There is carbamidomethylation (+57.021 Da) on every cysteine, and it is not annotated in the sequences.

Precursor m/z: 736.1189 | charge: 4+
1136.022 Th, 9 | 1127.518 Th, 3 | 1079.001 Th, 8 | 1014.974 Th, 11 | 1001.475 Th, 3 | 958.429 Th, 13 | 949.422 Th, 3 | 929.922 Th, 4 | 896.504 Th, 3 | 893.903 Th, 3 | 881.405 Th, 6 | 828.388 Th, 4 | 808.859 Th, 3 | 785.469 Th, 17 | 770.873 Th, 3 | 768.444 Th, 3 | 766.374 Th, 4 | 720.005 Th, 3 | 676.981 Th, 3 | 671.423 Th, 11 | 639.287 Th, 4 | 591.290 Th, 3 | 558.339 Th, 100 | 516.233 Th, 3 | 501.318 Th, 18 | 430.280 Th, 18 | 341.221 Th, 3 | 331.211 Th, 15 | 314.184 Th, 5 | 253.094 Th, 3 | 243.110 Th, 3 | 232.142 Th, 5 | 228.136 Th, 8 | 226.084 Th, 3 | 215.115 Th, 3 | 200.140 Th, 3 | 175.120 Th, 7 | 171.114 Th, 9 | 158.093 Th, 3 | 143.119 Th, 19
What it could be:
1) GLEN[+0.9840]TLHDAKHWHDMELQNLGAVVGR (probable)
Modified residues: deamidation on N4
Calculated mass: 2940.4301 Da
Matched intensity: 95%
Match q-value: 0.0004
Source protein: Phakinin (BFSP2, Q13515)
Position in protein: 344-369
Protein's organism: Homo sapiens
Neutral mass: 2940.446 Da
Order taken from the database: G1-L2, E3-T5, L6-H7, A9-H13
Explained peaks:
1136.022 Th, 9 b19 2+ | 1127.518 Th, 3 b19-NH3 2+ | 1079.001 Th, 8 b18 2+ | 1014.974 Th, 11 b17 2+ | 1001.475 Th, 3 ? | 958.429 Th, 13 b16 2+ | 949.422 Th, 3 b16-H2O 2+ | 929.922 Th, 4 ? | 896.504 Th, 3 y9-NH3 | 893.903 Th, 3 b15 2+ | 881.405 Th, 6 b8 | 828.388 Th, 4 b14 2+ | 808.859 Th, 3 ? | 785.469 Th, 17 y8 | 770.873 Th, 3 b13 2+ | 768.444 Th, 3 y8-NH3 | 766.374 Th, 4 b7 | 720.005 Th, 3 ? | 676.981 Th, 3 b17 3+ | 671.423 Th, 11 y7 | 639.287 Th, 4 b16 3+ | 591.290 Th, 3 ? | 558.339 Th, 100 y6 | 516.233 Th, 3 b5 | 501.318 Th, 18 y5 | 430.280 Th, 18 y4 | 341.221 Th, 3 internal LGAV | 331.211 Th, 15 y3 | 314.184 Th, 5 y3-NH3 | 253.094 Th, 3 internal HD | 243.110 Th, 3 internal QN | 232.142 Th, 5 y2 | 228.136 Th, 8 internal NL | 226.084 Th, 3 ? | 215.115 Th, 3 y2-NH3 | 200.140 Th, 3 internal AK | 175.120 Th, 7 y1 | 171.114 Th, 9 b2 | 158.093 Th, 3 y1-NH3 | 143.119 Th, 19 a2

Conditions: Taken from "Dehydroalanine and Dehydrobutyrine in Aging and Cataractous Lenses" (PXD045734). The material is from Homo sapiens. Sample details: material: lens fiber cells; extract: urea-insoluble fraction. Digest: trypsin. Instrument: Q Exactive, HCD.